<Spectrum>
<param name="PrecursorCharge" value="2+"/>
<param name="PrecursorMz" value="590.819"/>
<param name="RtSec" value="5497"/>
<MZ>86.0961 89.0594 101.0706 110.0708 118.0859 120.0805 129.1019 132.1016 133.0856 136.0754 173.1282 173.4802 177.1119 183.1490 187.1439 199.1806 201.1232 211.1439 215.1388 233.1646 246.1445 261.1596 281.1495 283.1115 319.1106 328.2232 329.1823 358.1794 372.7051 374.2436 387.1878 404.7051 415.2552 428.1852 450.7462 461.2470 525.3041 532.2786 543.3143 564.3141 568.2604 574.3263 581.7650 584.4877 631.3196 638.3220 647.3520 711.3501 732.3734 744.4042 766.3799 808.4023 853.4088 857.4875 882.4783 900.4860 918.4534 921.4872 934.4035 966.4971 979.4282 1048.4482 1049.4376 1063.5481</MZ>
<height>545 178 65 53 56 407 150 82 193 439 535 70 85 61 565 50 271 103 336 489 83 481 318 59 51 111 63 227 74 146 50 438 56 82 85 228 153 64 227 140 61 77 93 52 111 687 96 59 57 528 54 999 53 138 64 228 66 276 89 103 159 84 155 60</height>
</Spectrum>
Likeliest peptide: TILSQPLM[Oxidation]YV (prob. 0.99)
Modified residues: oxidation on M8 | Chemical formula: C54H89N11O16S | Share of listed intensity explained: 37% | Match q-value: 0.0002 | Source protein: Mitochondrial carrier homolog 2 (MTCH2, Q9Y6C9) | Residues: 15-24
Fragment annotation:
y(1)+ +V	118.0859
y(2)+ +Y	281.1495
y(3)+ +M[Oxidation]	428.1852
y(5)+ +PL	638.3220
y(6)+ +Q	766.3799
y(7)+ +S	853.4088
y(8)+ +L	966.4971
b(2)+ +TI	215.1388
b(3)+ +L	328.2232
b(4)+ +S	415.2552
b(5)+ +Q	543.3143
b(8)+ +PLM[Oxidation]	900.4860
b(9)+ +Y	1063.5481
y(5)-CH4SO+	574.3263
b(5)-H2O+	525.3041
b(8)-H2O+	882.4783
a(2)+	187.1439
int(LSQ)	329.1823
int(PLM[Oxidation])	358.1794
imm. L/I	86.0961
imm. Q	101.0706
imm. Y	136.0754
Another precursor seems to contribute: FLLPM[Oxidation]FERL (2+), giving y(1)+ 132.1016, b(2)+ 261.1596, b(3)+ 374.2436, y(4)+ 564.3141, y(5)+ 711.3501, y(6)+ 808.4023, y(7)+ 921.4872

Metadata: The sample derives from Homo sapiens. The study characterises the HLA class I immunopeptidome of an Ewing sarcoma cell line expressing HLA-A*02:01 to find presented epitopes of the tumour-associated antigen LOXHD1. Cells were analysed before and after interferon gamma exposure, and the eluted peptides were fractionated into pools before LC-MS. Experimental condition: run type: fraction series; strain: SK-N-MC expressing HLA-A*02:01; material: cells; health: Ewing sarcoma; treatment: interferon gamma; dose: 100 IU/mL; time: 24 h; extract: HLA class I peptides (bb7.2 immunoprecipitation); fraction: 4. The workflow contained no protease digestion step. Fragmentation was carried out by HCD, with Orbitrap Fusion as the instrument.